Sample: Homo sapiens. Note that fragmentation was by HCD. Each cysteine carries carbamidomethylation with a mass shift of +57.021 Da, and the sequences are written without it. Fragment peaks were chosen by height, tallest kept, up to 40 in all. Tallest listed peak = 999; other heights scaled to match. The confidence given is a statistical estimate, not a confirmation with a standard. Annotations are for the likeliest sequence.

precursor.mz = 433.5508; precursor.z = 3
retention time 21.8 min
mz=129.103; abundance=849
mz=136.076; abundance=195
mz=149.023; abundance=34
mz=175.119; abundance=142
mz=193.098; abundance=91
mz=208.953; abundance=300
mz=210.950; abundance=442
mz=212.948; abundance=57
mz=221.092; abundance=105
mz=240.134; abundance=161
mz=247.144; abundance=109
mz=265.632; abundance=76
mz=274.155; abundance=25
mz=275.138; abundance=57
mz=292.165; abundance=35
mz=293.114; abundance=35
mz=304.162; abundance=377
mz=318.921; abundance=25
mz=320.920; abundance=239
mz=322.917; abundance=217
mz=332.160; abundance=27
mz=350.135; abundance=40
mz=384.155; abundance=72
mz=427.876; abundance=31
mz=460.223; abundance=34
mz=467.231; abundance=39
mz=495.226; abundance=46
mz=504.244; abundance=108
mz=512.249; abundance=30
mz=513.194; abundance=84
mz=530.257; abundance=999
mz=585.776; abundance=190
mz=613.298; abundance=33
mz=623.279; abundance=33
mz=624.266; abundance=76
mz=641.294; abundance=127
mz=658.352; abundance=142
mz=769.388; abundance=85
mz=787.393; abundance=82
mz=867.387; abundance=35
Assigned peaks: 530.257: y4, 304.162: y2, 136.076: immonium Y, 585.776: y9^2, 175.119: y1, 658.352: y5, 641.294: b5, 504.244: y8^2, 221.092: internal YG, 193.098: internal YG-CO, 769.388: b6, 787.393: y6, 265.632: y4^2, 624.266: b5-NH3, 384.155: internal YGY, 275.138: b2-NH3, 495.226: b4-NH3, 350.135: internal GYE, 292.165: b2, 293.114: internal YE, 623.279: b5-H2O, 613.298: a5, 427.876: prec-NH3^3, 512.249: b4, 332.160: b3-NH3, 274.155: b2-H2O
ID: KYGYEKPEER (0.99)
Mods: none
Elemental formula: C58H87N15O19
Theoretical neutral mass: 1297.6303 Da
Error: +0.2 ppm
Intensity explained: 55%
Cleavages seen: 7 of 9
Observed mass: 1297.631 Da
Order taken from the database: G3-Y4, P7-E8